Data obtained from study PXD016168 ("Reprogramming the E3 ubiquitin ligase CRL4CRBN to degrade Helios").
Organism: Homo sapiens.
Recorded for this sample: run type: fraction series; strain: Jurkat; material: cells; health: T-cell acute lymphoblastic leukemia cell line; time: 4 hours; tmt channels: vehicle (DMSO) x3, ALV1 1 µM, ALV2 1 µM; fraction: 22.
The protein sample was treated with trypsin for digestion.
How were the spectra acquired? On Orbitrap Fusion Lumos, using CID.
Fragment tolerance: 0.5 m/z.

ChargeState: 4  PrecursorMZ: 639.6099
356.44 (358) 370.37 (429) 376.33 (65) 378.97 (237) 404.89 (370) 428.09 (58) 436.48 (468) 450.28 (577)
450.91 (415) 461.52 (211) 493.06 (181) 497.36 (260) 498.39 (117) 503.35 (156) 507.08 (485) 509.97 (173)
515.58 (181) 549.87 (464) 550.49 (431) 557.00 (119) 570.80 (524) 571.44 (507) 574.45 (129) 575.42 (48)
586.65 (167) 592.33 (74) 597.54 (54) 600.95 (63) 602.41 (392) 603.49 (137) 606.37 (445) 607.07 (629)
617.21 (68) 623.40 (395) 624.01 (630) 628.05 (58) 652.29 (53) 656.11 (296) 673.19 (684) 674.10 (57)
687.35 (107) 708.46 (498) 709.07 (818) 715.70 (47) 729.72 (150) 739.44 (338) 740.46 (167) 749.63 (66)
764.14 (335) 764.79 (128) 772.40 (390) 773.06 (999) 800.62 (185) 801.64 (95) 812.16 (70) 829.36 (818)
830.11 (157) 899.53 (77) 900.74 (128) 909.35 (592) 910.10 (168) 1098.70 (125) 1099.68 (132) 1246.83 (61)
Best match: [TMT6plex]-LC[Carbamidomethyl]VHC[Carbamidomethyl]LQAVFPFK[TMT6plex]PPQR - 99%
Modifications: a TMT 6/10/11-plex tag on the N-terminus, carbamidomethylation on C2, carbamidomethylation on C5 and a TMT 6/10/11-plex tag on K13
Chemical formula: C112[13C]8H189N29[15N]2O26S2
Calculated mass: 2554.4071 Da
Share of listed intensity explained: 51%
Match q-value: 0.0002
Protein match: MAU2 chromatid cohesion factor homolog (MAU2, Q9Y6X3)
Location: 46-62
Species: Homo sapiens
Observed mass: 2554.410 Da
Peak identities:
ion	m/z
b4++	370.37
y5++	428.09
b5++	450.28
y4+	497.36
y4+ isotope	498.39
b2+	503.35
b6++	507.08
y11+++	515.58
y7++	549.87
b7++	570.80
a3+	574.45
b8-H2O++	597.54
b3+	602.41
b3+ isotope	603.49
b8++	606.37
y8++	623.40
y14+++	652.29
b9++	656.11
y9++	673.19
b13+++	687.35
y10++	708.46
b10++	729.72
b4+	739.44
b4+ isotope	740.46
y11++	772.40
y12++	829.36
b5+	899.53
y13++	909.35
y7+	1098.70